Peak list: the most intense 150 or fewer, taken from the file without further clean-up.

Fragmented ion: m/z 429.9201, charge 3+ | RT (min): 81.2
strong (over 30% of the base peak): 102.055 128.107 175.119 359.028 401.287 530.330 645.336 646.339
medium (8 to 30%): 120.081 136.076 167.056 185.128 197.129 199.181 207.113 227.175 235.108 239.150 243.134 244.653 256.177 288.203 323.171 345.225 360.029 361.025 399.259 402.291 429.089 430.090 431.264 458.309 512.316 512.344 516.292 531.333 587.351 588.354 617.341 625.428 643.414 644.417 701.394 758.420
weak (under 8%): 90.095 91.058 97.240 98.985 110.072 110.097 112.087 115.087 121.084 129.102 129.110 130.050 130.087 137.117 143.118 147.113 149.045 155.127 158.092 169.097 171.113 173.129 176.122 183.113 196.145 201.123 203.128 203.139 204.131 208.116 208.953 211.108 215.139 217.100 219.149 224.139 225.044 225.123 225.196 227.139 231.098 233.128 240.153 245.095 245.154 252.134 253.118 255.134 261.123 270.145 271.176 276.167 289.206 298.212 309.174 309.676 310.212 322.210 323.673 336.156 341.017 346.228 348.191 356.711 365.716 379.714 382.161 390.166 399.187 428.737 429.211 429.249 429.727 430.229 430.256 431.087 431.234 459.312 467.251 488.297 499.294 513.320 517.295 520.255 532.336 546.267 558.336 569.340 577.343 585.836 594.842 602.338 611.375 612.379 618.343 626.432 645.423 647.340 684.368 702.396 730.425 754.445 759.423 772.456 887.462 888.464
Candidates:
* VRPYEIELIR	near certain, 99%
Modified residues: none
Calculated monoisotopic mass: 1286.7347 Da
Share of listed intensity explained: 51%
Bond coverage: 8 of 9
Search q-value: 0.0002
From protein: Elongator complex protein 3 (Elp3, Q9VQZ6)
Location: 417-426
Fragment ions: y1 at 175.119, y2 at 288.203, y3 at 401.287, y4 at 530.330, y5 at 643.414, y5 2+ at 322.210, y6 at 772.456, y9 2+ at 594.842, b2 at 256.177, b4 at 516.292, b5 at 645.336, b5 2+ at 323.171, b6 at 758.420, b6 2+ at 379.714, b7 at 887.462, y1-NH3 at 158.092, y2-NH3 at 271.176, y4-H2O at 512.316, y6-H2O at 754.445, y9-H2O 2+ at 585.836, b2-NH3 at 239.150, b2-NH3 2+ at 120.081, a4 at 488.297, a5 at 617.341, a6 at 730.425, int LI-CO at 199.181, int EI-CO at 215.139, int EI-H2O at 225.123, int LI at 227.175, int PY-CO at 233.128, int EI at 243.134, int PY at 261.123, int PYE at 390.166, int RPYE at 546.267, imm. E at 102.055, imm. R-NH3 at 112.087, imm. Y at 136.076, y1 iso1 at 176.122, b2-NH3 iso1 at 240.153, y2 iso1 at 289.206, b5 2+ iso1 at 323.673, y3 iso1 at 402.291, y4-H2O iso1 at 513.320, b4 iso1 at 517.295, y4 iso1 at 531.333, y4 iso2 at 532.336, a5 iso1 at 618.343, y5 iso1 at 644.417, y5 iso2 at 645.423, b5 iso1 at 646.339, b5 iso2 at 647.340, b6 iso1 at 759.423, b7 iso1 at 888.464

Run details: Organism of origin: Drosophila melanogaster. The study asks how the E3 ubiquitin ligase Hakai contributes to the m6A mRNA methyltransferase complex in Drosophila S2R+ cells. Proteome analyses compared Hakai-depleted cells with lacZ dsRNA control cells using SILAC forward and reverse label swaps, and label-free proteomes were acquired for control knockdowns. Sample details: strain: S2R+; material: cells; silac mix: Hakai knockdown (heavy) vs lacZ control knockdown (light), forward. Digest: trypsin. Spectra from Q Exactive Plus, fragmentation method HCD.